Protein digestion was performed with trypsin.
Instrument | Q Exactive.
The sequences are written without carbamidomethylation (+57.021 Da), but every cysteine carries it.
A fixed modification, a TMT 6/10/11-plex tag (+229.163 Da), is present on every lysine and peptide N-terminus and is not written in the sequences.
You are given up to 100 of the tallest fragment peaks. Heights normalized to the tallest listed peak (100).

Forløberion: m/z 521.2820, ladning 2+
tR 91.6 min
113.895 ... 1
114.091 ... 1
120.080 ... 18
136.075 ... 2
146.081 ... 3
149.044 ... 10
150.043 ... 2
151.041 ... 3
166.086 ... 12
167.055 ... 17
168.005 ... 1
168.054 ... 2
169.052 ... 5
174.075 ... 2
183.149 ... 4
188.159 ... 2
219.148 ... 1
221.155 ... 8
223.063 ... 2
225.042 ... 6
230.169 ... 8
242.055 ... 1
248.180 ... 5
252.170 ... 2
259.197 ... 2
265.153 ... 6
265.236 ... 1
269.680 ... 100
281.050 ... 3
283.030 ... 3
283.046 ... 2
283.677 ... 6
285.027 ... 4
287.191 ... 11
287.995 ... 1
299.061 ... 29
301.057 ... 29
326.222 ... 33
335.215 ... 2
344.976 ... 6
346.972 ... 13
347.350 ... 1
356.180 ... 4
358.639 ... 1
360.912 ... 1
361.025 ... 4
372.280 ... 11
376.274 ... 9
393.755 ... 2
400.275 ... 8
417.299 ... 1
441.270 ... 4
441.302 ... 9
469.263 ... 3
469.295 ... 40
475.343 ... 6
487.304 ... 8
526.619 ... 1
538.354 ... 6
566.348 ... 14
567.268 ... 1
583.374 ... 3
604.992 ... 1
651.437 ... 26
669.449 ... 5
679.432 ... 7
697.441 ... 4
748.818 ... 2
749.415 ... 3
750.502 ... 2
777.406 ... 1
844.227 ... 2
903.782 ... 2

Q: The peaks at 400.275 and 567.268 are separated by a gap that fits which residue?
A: The gap equals 166.993 and corresponds to serine (S) with phosphorylation, which has a residue mass of 166.998.

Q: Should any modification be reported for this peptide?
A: Yes, the following: phosphorylation on S3.

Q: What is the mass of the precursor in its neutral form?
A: Evaluating 2 × (m/z − 1.00728) gives 1040.549 Da.

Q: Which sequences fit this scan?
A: GIS[+79.9663]PIVF - 99%

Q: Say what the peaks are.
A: 166.09 (y1), 265.15 (y2), 287.19 (b1), 400.28 (b2), 567.27 (b3), 777.41 (b5), 469.30 (b3-H3PO4), 566.35 (b4-H3PO4), 679.43 (b5-H3PO4), 259.20 (a1), 372.28 (a2), 749.42 (a5), 120.08 (immonium F), 230.17 (intact tag)

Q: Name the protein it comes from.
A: YTH domain-containing protein 1 (YTHDC1, Q96MU7), residues 306 to 312.